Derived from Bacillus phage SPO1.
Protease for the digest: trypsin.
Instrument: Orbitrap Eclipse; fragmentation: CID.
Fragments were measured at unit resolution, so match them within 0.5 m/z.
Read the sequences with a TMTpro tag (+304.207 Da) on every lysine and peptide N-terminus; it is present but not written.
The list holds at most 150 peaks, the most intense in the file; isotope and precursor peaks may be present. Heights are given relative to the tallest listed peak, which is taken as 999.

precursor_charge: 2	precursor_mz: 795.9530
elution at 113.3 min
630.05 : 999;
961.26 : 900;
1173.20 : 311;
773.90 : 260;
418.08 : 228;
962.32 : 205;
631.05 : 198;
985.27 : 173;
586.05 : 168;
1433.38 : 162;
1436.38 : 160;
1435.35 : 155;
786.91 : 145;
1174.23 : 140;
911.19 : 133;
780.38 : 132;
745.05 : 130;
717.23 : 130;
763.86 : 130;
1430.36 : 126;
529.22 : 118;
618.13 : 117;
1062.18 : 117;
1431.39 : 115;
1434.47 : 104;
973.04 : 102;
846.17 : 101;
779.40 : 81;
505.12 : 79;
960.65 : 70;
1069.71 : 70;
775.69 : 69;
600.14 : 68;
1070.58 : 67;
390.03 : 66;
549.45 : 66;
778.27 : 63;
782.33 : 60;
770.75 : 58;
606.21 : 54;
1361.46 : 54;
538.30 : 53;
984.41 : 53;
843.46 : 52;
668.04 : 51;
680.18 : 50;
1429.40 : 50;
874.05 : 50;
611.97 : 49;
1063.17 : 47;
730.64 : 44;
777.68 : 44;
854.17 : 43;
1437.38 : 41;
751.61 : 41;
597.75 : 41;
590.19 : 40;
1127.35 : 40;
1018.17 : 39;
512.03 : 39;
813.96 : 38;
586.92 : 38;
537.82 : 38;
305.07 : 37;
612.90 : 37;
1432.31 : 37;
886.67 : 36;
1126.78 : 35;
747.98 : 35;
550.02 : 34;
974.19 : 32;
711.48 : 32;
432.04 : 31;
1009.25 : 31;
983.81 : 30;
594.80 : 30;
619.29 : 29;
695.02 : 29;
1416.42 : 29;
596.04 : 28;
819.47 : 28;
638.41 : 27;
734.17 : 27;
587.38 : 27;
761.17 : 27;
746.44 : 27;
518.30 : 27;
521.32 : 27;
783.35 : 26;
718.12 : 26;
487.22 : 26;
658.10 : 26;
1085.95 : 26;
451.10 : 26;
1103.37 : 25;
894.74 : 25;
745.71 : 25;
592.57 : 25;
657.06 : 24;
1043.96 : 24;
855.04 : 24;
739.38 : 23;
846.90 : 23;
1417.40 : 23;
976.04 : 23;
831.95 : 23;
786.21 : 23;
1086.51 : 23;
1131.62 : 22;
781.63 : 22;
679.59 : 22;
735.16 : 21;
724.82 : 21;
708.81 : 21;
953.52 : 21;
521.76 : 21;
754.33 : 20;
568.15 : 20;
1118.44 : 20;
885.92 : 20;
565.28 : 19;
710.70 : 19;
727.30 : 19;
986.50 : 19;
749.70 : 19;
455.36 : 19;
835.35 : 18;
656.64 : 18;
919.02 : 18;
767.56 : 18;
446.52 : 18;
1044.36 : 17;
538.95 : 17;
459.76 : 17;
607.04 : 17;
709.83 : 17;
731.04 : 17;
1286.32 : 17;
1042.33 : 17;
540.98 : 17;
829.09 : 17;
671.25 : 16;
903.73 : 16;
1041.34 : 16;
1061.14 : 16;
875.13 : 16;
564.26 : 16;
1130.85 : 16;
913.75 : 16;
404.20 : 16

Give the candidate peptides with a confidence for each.
ISIVEDTPGVTR, high

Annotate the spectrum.
390.03 → a1+
418.08 → b1+
432.04 → y4+
505.12 → b2+
512.03 → y5-NH3+
529.22 → y5+
590.19 → a3+
600.14 → b3-H2O+
618.13 → b3+
619.29 → b3+ iso1
630.05 → y6+
631.05 → y6+ iso1
717.23 → b4+
718.12 → b4+ iso1
745.05 → y7+
786.91 → precursor-H2O++
846.17 → b5+
961.26 → b6+
962.32 → b6+ iso1
1173.20 → y11+
1174.23 → y11+ iso1

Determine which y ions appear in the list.
y4, y5, y6, y7 and y11.